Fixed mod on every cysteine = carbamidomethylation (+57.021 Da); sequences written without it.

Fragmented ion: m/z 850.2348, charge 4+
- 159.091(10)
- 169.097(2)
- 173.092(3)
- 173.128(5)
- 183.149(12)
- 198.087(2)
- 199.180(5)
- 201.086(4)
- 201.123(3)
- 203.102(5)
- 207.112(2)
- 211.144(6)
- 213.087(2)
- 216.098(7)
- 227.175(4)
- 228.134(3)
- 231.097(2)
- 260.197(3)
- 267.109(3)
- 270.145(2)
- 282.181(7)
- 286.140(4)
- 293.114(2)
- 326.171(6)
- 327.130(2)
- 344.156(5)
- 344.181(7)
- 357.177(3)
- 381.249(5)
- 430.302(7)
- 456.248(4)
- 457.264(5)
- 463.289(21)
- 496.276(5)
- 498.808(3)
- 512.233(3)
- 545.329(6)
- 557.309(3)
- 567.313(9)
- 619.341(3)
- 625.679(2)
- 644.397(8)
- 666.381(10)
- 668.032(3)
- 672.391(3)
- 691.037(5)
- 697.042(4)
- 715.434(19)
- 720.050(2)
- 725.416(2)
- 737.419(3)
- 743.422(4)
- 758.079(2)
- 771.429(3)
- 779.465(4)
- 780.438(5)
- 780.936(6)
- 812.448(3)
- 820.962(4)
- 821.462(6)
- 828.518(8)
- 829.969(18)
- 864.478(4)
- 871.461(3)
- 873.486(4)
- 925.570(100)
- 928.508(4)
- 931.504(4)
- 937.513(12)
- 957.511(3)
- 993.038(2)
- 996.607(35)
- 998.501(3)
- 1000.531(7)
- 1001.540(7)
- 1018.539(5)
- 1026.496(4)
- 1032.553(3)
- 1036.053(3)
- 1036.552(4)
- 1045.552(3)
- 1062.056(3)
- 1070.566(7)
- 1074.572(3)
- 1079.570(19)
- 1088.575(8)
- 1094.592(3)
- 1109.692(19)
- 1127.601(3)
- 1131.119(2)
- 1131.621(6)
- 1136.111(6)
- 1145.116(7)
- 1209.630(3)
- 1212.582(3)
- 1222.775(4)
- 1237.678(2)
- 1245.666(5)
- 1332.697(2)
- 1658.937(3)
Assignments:
| m/z | ion |
|---|---|
| 260.197 | y2 +LK |
| 430.302 | y4 +AV |
| 545.329 | y5 +D |
| 644.397 | y6 +V |
| 715.434 | y7 +A |
| 828.518 | y8 +I |
| 925.570 | y9 +P |
| 463.289 | y9^2 |
| 996.607 | y10 +A |
| 498.808 | y10^2 |
| 1109.692 | y11 +L |
| 1222.775 | y12 +L |
| 231.097 | b2 +ET |
| 344.181 | b3 +L |
| 457.264 | b4 +I |
| 672.391 | b6 +KS |
| 743.422 | b7 +A |
| 931.504 | b9 +ST |
| 1018.539 | b10 +S |
| 1131.621 | b11 +L |
| 1245.666 | b12 +N |
| 1332.697 | b13 +S |
| 780.438 | b15^2 +KV |
| 1658.937 | b16 +V |
| 829.969 | b16^2 |
| 873.486 | b17^2 +S |
| 937.513 | b18^2 +Q |
| 1001.540 | b19^2 +Q |
| 668.032 | b19^3 |
| 697.042 | b20^3 +S |
| 1088.575 | b21^2 +S |
| 1145.116 | b22^2 +L |
| 213.087 | b2-H2O |
| 326.171 | b3-H2O |
| 725.416 | b7-H2O |
| 812.448 | b8-H2O |
| 1000.531 | b10-H2O |
| 557.309 | b11-H2O^2 |
| 771.429 | b15-H2O^2 |
| 820.962 | b16-H2O^2 |
| 821.462 | b16-NH3^2 |
| 864.478 | b17-H2O^2 |
| 928.508 | b18-H2O^2 |
| 993.038 | b19-NH3^2 |
| 1036.053 | b20-H2O^2 |
| 1036.552 | b20-NH3^2 |
| 1079.570 | b21-H2O^2 |
| 1136.111 | b22-H2O^2 |
| 203.102 | a2 |
| 169.097 | int(AP) |
| 173.128 | int(SL-CO) |
| 183.149 | int(PI-CO) |
| 198.087 | int(SQ-H2O) |
| 199.180 | int(LI-CO) |
| 201.123 | int(SL) |
| 211.144 | int(PI) |
| 216.098 | int(SQ) |
| 227.175 | int(LI) |
| 228.134 | int(LN) |
| 282.181 | int(LAP) |
| 286.140 | int(AVD) |
| 344.156 | int(SQQ) |
| 357.177 | int(AVDA) |
| 381.249 | int(PIAV) |
| 496.276 | int(PIAVD) |
| 567.313 | int(PIAVDA) |
| 780.936 | b15^2 M+1 |
Peptide: ETLIKSASTSLNSKVVSQQSSLLAPIAVDAVLK [99%]
PTMs: none
Monoisotopic mass: 3396.9080 Da
Mass error: +0.6 ppm
Bond coverage: 26 of 32
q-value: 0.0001
Taxon: Drosophila melanogaster

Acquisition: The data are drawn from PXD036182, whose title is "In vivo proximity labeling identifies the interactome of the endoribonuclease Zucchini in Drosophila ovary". Origin (species): Drosophila melanogaster. Digest: trypsin. Spectra were acquired by HCD fragmentation; the instrument was Orbitrap Eclipse.